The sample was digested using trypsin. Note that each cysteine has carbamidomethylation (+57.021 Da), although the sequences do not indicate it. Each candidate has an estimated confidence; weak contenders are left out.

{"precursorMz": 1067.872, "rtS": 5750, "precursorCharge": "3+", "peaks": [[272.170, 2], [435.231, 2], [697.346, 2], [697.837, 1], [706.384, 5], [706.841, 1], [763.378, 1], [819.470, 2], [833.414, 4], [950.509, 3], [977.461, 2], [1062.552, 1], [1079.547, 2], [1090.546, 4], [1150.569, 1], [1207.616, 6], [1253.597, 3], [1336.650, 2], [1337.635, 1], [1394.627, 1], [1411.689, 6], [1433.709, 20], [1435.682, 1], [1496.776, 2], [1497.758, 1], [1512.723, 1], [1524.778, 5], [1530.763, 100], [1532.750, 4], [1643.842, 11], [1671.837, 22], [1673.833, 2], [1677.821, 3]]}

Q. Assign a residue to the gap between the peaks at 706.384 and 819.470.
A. The residue mass of leucine or isoleucine (L/I) is 113.084, which matches the gap of 113.086.

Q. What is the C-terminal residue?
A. R, that is, arginine.

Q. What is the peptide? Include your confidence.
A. TSYRLPDGSIYTGLFPPEGAEMLGTLYPR
Certainty: 99%

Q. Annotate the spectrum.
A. 1530.763 y14+, 1671.837 b15+, 1433.709 y13+, 1643.842 a15+, 1411.689 b13+, 1207.616 y11+, 706.384 y6+, 1524.778 b14+, 833.414 b7+, 1090.546 b10+, 950.509 y8+, 1677.821 y15+, 1253.597 b11+, 272.170 y2+, 1336.650 y12+, 1496.776 a14+, 819.470 y7+, 697.346 b13-H2O++, 435.231 y3+, 977.461 b9+, 1079.547 y9+, 1337.635 b12-NH3+, 697.837 b13-NH3++, 1512.723 y14-H2O+, 1062.552 a10+

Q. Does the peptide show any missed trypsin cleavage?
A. Missed after R4; count 1.

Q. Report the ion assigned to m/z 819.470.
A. Ion: y7+. m/z: 819.470. Corresponds to the last 7 residues (LGTLYPR), charge 1+.

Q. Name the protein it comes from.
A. Glucose-methanol-choline oxidoreductase N-terminal domain-containing protein (SMACR_05626, A0A8S8ZNN4), residues 101 to 129.

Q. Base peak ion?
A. mz=1530.763; ion=y14+; description=the last 14 residues (PPEGAEMLGTLYPR), charge 1+